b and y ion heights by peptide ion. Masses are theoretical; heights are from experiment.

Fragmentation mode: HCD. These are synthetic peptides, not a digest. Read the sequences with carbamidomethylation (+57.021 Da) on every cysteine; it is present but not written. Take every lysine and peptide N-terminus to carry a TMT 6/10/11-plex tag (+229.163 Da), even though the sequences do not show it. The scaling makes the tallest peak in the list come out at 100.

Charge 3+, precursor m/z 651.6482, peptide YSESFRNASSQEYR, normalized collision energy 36
175.119 63 y1
338.182 84 y2
393.234 14 b1
467.225 7 y3
480.266 11 b2
500.258 24 b6++
557.280 8 b7++
592.799 8 b8++
595.283 8 y4
609.308 36 b3
629.302 5 y10++
636.315 19 b9++
672.818 42 y11++
679.831 16 b10++
682.315 21 y5
696.340 41 b4
737.339 5 y12++
743.860 45 b11++
769.348 36 y6
780.856 23 y13++
808.381 100 b12++
840.385 28 y7
843.409 17 b5
889.913 30 b13++
954.428 39 y8
1358.654 4 b10

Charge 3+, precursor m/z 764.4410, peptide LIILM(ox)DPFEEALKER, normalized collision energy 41
175.119 22 y1
304.162 4 y2
331.213 2 y3++
343.254 60 b1
387.755 2 y4++
423.274 14 y5++
456.338 65 b2
487.795 10 y6++
552.317 3 y7++
569.422 55 b3
625.851 6 y8++
661.419 4 y3
674.377 100 y9++
682.506 25 b4
731.891 3 y10++
774.503 4 y4
829.542 3 b5
845.541 9 y5
944.569 7 b6
974.583 9 y6
1103.626 10 y7
1250.694 5 y8
1347.747 20 y9
1462.774 2 y10

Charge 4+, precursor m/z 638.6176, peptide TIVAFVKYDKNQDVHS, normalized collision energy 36
106.050 1 y1
243.109 17 y2
331.218 2 b1
342.177 7 y3
444.302 5 b2
528.785 1 y7++
543.370 5 b3
609.405 5 b7++
614.407 6 b4
618.388 3 b10+++
656.403 3 b11+++
690.936 1 b8++
699.089 2 b12+++
737.431 100 b13+++
748.450 7 b9++
761.476 9 b5
770.454 28 b14+++

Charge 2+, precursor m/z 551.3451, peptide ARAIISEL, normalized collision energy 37
132.102 25 y1
321.218 35 b4++
348.177 8 y3
377.760 35 b5++
421.276 47 b6++
457.308 9 b2
485.798 100 b7++
528.346 10 b3
641.430 13 b4
754.514 21 b5
970.588 12 b7

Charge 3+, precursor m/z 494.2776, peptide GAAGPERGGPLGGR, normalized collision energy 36
175.119 63 y1
232.140 6 y2
250.153 6 y5++
287.192 14 b1
289.162 24 y3
358.229 39 b2
385.225 16 y8++
402.246 12 y4
429.266 40 b3
434.746 7 b7++
463.256 3 b8++
486.287 100 b4
491.767 42 b9++
498.273 4 y10++
499.299 15 y5

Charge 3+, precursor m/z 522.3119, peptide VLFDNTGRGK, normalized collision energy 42
323.714 5 y4++
329.239 49 b1
374.237 4 y5++
376.276 14 y1
431.259 69 y6++
433.297 58 y2
442.323 48 b2
488.772 3 y7++
562.307 9 y8++
566.819 4 b8++
589.391 18 b3
618.849 23 y9++
646.420 2 y4
704.418 100 b4
818.461 11 b5
861.510 3 y6
919.509 1 b6
976.537 6 y7
1123.606 5 y8
1236.690 5 y9

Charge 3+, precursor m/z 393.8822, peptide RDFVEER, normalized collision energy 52
175.119 100 y1
193.639 28 b1++
251.153 61 b2++
304.162 26 y2
324.687 5 b3++
386.271 4 b1
433.204 14 y3
501.298 2 b2
532.273 6 y4
648.367 2 b3
679.341 3 y5

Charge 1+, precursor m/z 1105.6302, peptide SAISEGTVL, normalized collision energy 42
231.170 1 y2
317.202 75 b1
388.239 100 b2
501.323 33 b3
588.355 17 b4
717.398 9 b5
774.419 10 b6
875.467 2 b7

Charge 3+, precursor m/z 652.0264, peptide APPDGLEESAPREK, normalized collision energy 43
301.207 100 b1
376.276 27 y1
379.740 12 y4++
398.260 11 b2
415.258 7 y5++
458.774 36 y6++
505.318 22 y2
523.296 19 y7++
587.817 7 y8++
610.340 22 b4
667.361 43 b5
672.870 61 y10++
730.383 19 y11++
758.472 10 y4
778.910 52 y12++
780.445 11 b6
827.436 40 y13++
829.509 5 y5
909.488 5 b7
916.541 12 y6
1038.531 3 b8
1045.584 7 y7
1174.627 6 y8
1344.732 6 y10
1459.759 4 y11
1556.812 6 y12

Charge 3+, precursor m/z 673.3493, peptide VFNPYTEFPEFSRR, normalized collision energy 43
175.119 31 y1
283.164 6 y4++
329.239 28 b1
331.220 1 y2
396.212 15 y6++
418.252 2 y3
469.746 7 y7++
476.307 29 b2
565.320 3 y4
590.350 100 b3
687.403 3 b4
694.363 2 y5
714.849 2 y11++
791.416 6 y6
850.466 4 b5
922.464 1 b13++
938.484 1 y7
951.514 2 b6
1080.556 2 b7

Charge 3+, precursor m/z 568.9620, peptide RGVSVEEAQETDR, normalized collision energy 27
175.119 58 y1
193.639 2 b1++
222.150 2 b2++
271.684 2 b3++
290.146 3 y2
315.200 7 b4++
324.651 3 y5++
360.170 4 y6++
364.734 9 b5++
391.194 19 y3
424.691 1 y7++
429.256 42 b6++
489.212 1 y8++
493.777 44 b7++
520.236 17 y4
529.296 31 b8++
593.325 27 b9++
629.393 1 b4
648.295 18 y5
657.846 37 b10++
708.370 8 b11++
719.332 24 y6
728.462 3 b5
765.883 100 b12++
848.374 17 y7
857.504 4 b6
977.417 8 y8
986.547 3 b7
1057.584 2 b8
1076.485 2 y9

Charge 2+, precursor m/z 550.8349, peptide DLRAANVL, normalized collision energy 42
132.102 11 y1
231.170 9 y2
343.213 6 b4++
345.197 46 b1
378.732 11 b5++
435.753 55 b6++
458.281 16 b2
485.288 9 b7++
614.382 2 b3
643.389 25 y6
685.419 2 b4
756.457 100 b5
870.500 12 b6

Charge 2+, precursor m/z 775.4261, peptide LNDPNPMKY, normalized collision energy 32
343.254 9 b1
457.297 8 b2
539.339 9 y2
572.324 100 b3
669.377 1 b4
670.380 2 y3
684.889 21 b8++
767.432 38 y4
783.420 15 b5
880.473 1 b6
881.475 5 y5
978.528 87 y6
1011.513 4 b7
1093.555 4 y7
1207.598 10 y8

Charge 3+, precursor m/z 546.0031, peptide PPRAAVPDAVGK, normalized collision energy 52
290.692 54 b3++
326.211 16 b4++
327.223 15 b1
361.729 21 b5++
376.276 29 y1
411.263 8 b6++
433.297 100 y2
459.790 4 b7++
517.303 42 b8++
532.366 23 y3
552.822 2 b9++
580.377 7 b3
603.403 26 y4
651.414 7 b4
718.430 11 y5
722.451 10 b5
815.482 13 y6
821.519 4 b6
1033.599 21 b8
1104.636 2 b9